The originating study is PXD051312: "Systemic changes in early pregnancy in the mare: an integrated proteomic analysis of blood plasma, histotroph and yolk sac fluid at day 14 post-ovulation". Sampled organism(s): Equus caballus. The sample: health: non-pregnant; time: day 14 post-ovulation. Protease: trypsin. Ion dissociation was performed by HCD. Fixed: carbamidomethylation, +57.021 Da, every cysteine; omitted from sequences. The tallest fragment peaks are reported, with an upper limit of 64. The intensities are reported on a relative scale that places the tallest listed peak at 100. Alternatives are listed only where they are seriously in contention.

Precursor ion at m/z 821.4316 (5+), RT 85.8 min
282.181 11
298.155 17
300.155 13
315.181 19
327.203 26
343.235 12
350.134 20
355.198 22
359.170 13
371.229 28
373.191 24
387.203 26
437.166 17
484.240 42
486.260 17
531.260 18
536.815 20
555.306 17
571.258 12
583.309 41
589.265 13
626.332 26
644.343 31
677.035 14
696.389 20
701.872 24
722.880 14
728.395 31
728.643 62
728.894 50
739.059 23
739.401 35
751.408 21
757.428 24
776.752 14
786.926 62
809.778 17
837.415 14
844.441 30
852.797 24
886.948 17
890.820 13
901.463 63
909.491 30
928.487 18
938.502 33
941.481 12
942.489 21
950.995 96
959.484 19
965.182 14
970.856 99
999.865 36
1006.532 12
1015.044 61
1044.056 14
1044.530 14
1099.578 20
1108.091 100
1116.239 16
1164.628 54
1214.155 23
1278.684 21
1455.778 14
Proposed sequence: ATVVCLISDFSPSGLEVIWKVNDAVTNDRVQTTRPSK
Confidence: 0.99
Mods: only the fixed ones; Formula: C179H292N50O58S; Theoretical neutral mass: 4102.1157 Da; Precursor mass error: +1.4 ppm; Matched intensity: 74%; Backbone bonds with an ion: 21 of 36; Order not fixed by the main ion series: A1-V4, S8-D9, G14-L15, T26-D28, R29-K37
Fragment matches:
- 1108.09: y19++
- 970.86: y26+++
- 951.00: y17++
- 901.46: y16++
- 786.93: y14++
- 1015.04: y18++
- 1164.63: y20++
- 484.24: internal PSGLE
- 583.31: internal PSGLEV
- 999.87: y27+++
- 938.50: y25+++
- 644.34: b6
- 909.49: y24+++
- 844.44: y15++
- 371.23: b4
- 626.33: b6-H2O
- 701.87: y12++
- 373.19: internal VCL
- 757.43: b7
- 852.80: y22+++
- 1214.16: y21++
- 739.06: y19+++
- 355.20: internal PSGL
- 942.49: y17-NH3++
- 751.41: y13++
- 1278.68: y22++
- 1099.58: y19-NH3++
- 350.13: internal SDF
- 536.82: y9++
- 315.18: internal WK
- 959.48: b9
- 531.26: b5
- 809.78: y21+++
- 437.17: internal SDFS
- 1116.24: y30+++
- 677.04: y18+++
- 776.75: y20+++
- 1455.78: y26++
- 300.16: internal GLE
- 1006.53: y18-NH3++
- 941.48: b9-H2O
- 343.24: a4